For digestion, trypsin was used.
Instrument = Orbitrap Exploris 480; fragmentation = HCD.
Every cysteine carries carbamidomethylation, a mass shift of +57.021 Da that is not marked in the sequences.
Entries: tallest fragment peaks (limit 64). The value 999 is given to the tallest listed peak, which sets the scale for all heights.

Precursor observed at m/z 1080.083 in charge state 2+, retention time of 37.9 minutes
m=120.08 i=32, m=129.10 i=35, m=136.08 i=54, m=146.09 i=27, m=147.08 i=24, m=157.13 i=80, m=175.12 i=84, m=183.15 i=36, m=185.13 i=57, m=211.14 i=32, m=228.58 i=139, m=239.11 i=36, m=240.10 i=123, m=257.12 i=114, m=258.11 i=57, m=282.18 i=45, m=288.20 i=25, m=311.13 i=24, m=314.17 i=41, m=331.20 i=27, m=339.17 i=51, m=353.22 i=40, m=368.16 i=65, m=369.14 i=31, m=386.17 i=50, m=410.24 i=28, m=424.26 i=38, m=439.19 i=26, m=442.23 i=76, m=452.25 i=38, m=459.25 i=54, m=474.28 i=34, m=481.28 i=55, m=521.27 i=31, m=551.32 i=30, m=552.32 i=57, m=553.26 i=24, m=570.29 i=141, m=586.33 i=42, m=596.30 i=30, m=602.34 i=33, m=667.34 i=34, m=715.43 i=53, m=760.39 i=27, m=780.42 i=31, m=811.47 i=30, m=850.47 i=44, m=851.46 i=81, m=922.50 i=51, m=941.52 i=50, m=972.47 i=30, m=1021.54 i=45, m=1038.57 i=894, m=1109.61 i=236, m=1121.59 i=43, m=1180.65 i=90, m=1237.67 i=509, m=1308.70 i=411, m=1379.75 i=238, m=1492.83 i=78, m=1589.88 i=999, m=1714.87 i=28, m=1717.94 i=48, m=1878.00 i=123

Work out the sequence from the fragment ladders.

The precursor appears at m/z 1080.083 with charge 2+; its neutral mass is 2158.151 Da.

The y ladder begins at 19.018 (water plus a proton) and is read from the C-terminus:
y1 175.12: +156.10 = R
y2 288.20: +113.08 = L/I
y3 474.28: +186.08 = W
y4 602.34: +128.06 = Q
y5 715.43: +113.09 = L/I
y7 941.52: +226.09 = a gap that could be E + P
y8 1038.57: +97.05 = P
y9 1109.61: +71.04 = A
y10 1180.65: +71.04 = A
y11 1237.67: +57.02 = G
y12 1308.70: +71.03 = A
y13 1379.75: +71.05 = A
y14 1492.83: +113.08 = L/I
y15 1589.88: +97.05 = P
y16 1717.94: +128.06 = Q
Subtracting the last y ion from MH+: 441.22 = a gap (residues unknown)

With a proton (1.007) as the starting point, the b ladder from the N-terminus reads:
b2 185.13: +184.12 = a gap that could be A + L/I
b3 314.17: +129.04 = E
b4 442.23: +128.06 = Q
b5 570.29: +128.06 = Q
b6 667.34: +97.05 = P
b7 780.42: +113.08 = L/I
b8 851.46: +71.04 = A
b9 922.50: +71.04 = A
b(n) 1121.59: +199.09 = a gap that could be A + Q

These singly charged ions give only part of the sequence: {184.12}EQQPLAAGAAP{226.09}LQWLR. I and L are not distinguished.

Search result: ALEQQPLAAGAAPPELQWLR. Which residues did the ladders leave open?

AL weighs 184.121, for the gap of 184.12.
PE weighs 226.095, for the gap of 226.09.
Its calculated mass is 2158.153 Da, and the precursor gives 2158.151.

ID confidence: 0.99
Peak annotations:
1589.88	y15
1038.57	y8
1237.67	y11
1308.70	y12
1379.75	y13
1109.61	y9
570.29	b5
240.10	int. EQ-H2O
257.12	int. QQ
1180.65	y10
175.12	y1
851.46	b8
157.13	a2
1492.83	y14
442.23	b4
368.16	int. EQQ-H2O
258.11	int. EQ
185.13	b2
481.28	int. PLAAGA
715.43	y5
922.50	b9
941.52	y7
386.17	int. EQQ
1717.94	y16
282.18	int. PLA
1021.54	y8-NH3
850.47	y16-H2O 2+
1121.59	b12
314.17	b3
353.22	int. PLAA
183.15	int. PL-CO
474.28	y3
667.34	b6
602.34	y4
211.14	int. PL
780.42	b7
410.24	int. QPLA
288.20	y2
553.26	b5-NH3